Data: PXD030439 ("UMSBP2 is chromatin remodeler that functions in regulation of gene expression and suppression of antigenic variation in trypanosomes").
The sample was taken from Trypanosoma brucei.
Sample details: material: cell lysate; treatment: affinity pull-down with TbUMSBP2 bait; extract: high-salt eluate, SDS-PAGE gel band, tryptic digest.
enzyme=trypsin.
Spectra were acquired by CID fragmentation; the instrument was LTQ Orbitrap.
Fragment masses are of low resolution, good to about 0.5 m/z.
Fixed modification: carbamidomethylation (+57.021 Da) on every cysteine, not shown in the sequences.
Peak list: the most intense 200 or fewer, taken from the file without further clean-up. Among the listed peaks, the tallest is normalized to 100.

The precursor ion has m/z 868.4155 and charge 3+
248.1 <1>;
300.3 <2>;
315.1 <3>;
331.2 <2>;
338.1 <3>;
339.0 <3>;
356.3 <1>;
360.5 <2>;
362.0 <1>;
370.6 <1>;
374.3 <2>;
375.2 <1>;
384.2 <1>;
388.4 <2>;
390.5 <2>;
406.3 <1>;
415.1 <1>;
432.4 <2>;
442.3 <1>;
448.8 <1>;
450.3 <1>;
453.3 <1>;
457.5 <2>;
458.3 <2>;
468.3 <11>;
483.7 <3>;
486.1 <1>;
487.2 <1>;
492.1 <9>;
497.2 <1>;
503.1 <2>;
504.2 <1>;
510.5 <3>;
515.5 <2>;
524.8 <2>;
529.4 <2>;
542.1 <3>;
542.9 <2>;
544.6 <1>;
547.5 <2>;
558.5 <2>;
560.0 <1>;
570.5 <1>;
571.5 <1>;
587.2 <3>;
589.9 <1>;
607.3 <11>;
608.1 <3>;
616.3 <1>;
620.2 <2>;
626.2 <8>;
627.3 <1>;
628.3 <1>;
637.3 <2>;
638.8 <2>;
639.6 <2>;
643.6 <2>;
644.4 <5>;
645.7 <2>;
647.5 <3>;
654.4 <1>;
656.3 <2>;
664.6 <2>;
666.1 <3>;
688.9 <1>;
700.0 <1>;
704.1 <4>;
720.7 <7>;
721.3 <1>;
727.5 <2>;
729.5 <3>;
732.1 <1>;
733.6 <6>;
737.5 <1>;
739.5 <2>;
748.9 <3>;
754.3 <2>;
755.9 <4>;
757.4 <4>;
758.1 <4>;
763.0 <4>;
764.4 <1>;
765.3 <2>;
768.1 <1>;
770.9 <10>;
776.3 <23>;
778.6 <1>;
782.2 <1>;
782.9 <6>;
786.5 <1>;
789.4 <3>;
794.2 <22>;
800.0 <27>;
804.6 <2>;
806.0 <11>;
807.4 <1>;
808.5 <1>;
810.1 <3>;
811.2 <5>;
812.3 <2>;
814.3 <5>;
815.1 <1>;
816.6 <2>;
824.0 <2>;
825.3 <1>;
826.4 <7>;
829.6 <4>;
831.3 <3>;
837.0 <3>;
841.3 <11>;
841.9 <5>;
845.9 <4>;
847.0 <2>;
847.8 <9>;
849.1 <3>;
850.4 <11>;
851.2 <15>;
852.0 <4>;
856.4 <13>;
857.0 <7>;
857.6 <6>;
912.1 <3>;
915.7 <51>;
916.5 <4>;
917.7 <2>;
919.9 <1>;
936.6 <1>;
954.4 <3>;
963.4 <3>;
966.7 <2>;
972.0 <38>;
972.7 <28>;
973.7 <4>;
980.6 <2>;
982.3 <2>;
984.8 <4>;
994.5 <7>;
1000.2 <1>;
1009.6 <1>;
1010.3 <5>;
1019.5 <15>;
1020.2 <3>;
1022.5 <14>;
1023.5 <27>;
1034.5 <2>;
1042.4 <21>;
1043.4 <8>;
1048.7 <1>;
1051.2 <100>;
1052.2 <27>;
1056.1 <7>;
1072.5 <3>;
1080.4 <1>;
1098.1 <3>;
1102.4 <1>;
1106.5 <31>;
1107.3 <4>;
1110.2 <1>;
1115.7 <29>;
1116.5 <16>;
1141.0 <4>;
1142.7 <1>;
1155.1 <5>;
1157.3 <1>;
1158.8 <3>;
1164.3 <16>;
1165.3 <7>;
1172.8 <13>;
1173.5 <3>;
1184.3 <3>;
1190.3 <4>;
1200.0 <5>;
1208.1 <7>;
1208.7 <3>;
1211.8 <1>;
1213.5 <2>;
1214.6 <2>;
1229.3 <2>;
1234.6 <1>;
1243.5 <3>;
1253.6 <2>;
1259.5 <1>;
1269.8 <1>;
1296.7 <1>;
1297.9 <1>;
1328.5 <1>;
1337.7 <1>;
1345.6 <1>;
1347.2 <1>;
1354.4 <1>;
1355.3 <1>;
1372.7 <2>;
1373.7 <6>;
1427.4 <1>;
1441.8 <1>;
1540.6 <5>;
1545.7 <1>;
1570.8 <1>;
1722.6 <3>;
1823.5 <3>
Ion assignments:
* 1051.2 = y20(2+)
* 915.7 = y17(2+)
* 972.0 = y18(2+)
* 1106.5 = y21-H2O(2+)
* 1115.7 = y21(2+)
* 800.0 = y23-H2O(3+)
* 794.2 = y15(2+)
* 1042.4 = y20-H2O(2+) or y20-NH3(2+)
* 1164.3 = b11 or y22-NH3(2+)
* 1022.5 = y19(2+)
* 1172.8 = y22(2+)
* 806.0 = y23(3+)
* 607.3 = y12(2+)
* 492.1 = y10(2+)
* 1208.1 = y23(2+)
* 1213.5 = y12
* 1214.6 = y12 13C
First choice: TSANEGTINEM(+15.99)LIACHNNAAASAVK (high, 99%)
Mods: oxidation on M11
Chemical formula: C105H175N33O40S2
Error: +5.0 ppm
Intensity explained: 39%
Bonds covered: 10 of 24
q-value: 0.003
Source protein: peptidylprolyl isomerase (Tb09.211.1350, Q38E20)
Order not shown by the fragments: T1-S2, N9-E10, M11-I13, A14-C15, H16-K25